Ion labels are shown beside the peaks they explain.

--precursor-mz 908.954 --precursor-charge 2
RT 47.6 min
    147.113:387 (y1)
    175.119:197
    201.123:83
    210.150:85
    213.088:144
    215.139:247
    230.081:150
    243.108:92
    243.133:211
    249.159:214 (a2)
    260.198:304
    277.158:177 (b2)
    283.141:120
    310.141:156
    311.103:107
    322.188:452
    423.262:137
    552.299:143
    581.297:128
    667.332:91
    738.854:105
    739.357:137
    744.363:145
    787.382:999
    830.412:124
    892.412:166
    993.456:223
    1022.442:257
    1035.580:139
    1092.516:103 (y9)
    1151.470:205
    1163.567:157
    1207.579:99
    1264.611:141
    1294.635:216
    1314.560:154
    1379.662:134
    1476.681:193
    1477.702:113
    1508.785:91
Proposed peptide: YLLFTSPQENPWGHK
How sure: 0.60
Close rivals: anything else, 0.40
Likely interfering peptide: IEPPDTGLYYDEYLK [z=2] - b2 243.133, y2 260.198, y3 423.262, y4 552.299, y5 667.332, y7 993.456, y9 1163.567, y10 1264.611, y12 1476.681

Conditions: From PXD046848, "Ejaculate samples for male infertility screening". Organism: Homo sapiens. Proteins were proteolysed with trypsin. MS/MS acquired on Q Exactive HF.